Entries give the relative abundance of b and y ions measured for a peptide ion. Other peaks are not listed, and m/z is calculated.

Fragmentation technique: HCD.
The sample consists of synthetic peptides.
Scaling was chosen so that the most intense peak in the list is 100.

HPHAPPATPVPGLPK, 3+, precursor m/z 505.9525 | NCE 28
147.113 2 y1
222.111 3 b4^2
235.119 27 b2
244.166 27 y2
256.166 8 y5^2
270.638 34 b5^2
319.164 14 b6^2
354.226 23 y7^2
354.682 24 b7^2
357.250 2 y3
372.178 2 b3
404.750 8 y8^2
405.206 18 b8^2
414.271 2 y4
443.215 29 b4
453.733 2 b9^2
503.267 2 b10^2
511.324 100 y5
537.321 7 y11^2
540.268 7 b5
610.392 9 y6
707.445 70 y7
708.358 15 b7
808.493 10 y8
809.405 11 b8
879.530 4 y9
976.583 4 y10
1005.526 2 b10

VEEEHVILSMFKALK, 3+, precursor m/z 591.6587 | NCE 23
147.113 5 y1
229.118 32 b2
412.739 9 y7^2
418.711 5 b7^2
469.281 5 y8^2
475.253 5 b8^2
606.397 9 y5
624.262 5 b5
643.886 5 y11^2
708.408 14 y12^2
723.331 9 b6
737.438 5 y6
757.390 9 b13^2
772.929 100 y13^2
813.932 9 b14^2
824.470 18 y7
836.415 14 b7
837.450 55 y14^2
937.554 9 y8
949.499 9 b8

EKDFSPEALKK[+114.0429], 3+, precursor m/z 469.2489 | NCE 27
251.671 3 y3^2
258.145 7 b2
261.156 16 y1
287.190 8 y4^2
304.140 4 b5^2
352.666 9 b6^2
373.172 11 b3
389.251 32 y2
400.237 100 y6^2
417.187 8 b7^2
443.753 11 y7^2
452.706 3 b8^2
502.335 36 y3
520.240 7 b4
573.372 79 y4
574.801 3 y9^2
607.272 39 b5
638.848 2 y10^2
702.414 27 y5
704.325 3 b6
799.467 25 y6
833.368 9 b7
904.405 4 b8
1017.489 3 b9
1145.584 2 b10

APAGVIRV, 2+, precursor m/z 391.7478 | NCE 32
118.086 2 y1
169.097 24 b2
240.134 2 b3
274.187 3 y2
297.156 1 b4
356.229 36 y7^2
387.271 8 y3
486.340 5 y4
543.361 58 y5
614.398 100 y6
711.451 11 y7

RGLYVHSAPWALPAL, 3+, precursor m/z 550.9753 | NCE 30
132.102 7 y1
203.139 6 y2
300.192 66 y3
363.706 2 b6^2
407.222 4 b7^2
413.276 2 y4
442.741 20 b8^2
491.267 12 b9^2
584.307 34 b10^2
589.346 3 b5
619.825 100 b11^2
676.367 19 b12^2
726.405 4 b6
813.437 2 b7
884.474 21 b8
1238.643 2 b11

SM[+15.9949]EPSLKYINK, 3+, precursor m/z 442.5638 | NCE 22
147.113 6 y1
235.075 22 b2
261.156 4 y2
269.155 2 y4^2
333.203 5 y5^2
364.117 10 b3
374.240 4 y3
389.745 2 y6^2
433.261 4 y7^2
481.787 52 y8^2
537.303 100 y4
546.308 75 y9^2
619.826 25 y10^2
661.286 4 b6
665.398 3 y5
962.567 2 y8

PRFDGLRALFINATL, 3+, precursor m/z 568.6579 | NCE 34
132.102 20 y1
233.150 22 y2
254.161 4 b2
421.735 3 b7^2
457.254 2 b8^2
513.796 13 b9^2
516.257 12 b4
587.330 60 b10^2
643.872 39 b11^2
700.893 100 b12^2
736.412 36 b13^2
786.936 8 b14^2

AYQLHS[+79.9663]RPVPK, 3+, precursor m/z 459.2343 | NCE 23
147.113 13 y1
235.108 79 b2
244.166 48 y2
363.166 36 b3
382.197 22 y6^2
440.287 16 y4
450.726 49 y7^2
468.708 28 b7^2
507.268 100 y8^2
566.769 79 b9^2
571.298 98 y9^2
613.309 15 b5
615.295 15 b10^2
652.829 71 y10^2
763.386 7 y6

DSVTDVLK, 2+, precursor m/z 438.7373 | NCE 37
147.113 58 y1
203.066 36 b2
260.197 84 y2
359.265 36 y3
403.182 5 b4
474.292 27 y4
575.340 100 y5
674.408 25 y6
761.440 4 y7

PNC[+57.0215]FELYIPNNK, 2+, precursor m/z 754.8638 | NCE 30
147.113 9 y1
212.103 23 b2
261.156 15 y2
372.134 21 b3
472.251 100 y4
519.202 6 b4
585.336 13 y5
648.245 13 b5
748.399 11 y6
761.329 13 b6
861.483 9 y7
924.392 16 b7
990.525 13 y8
1037.476 8 b8
1137.594 8 y9
1297.625 7 y10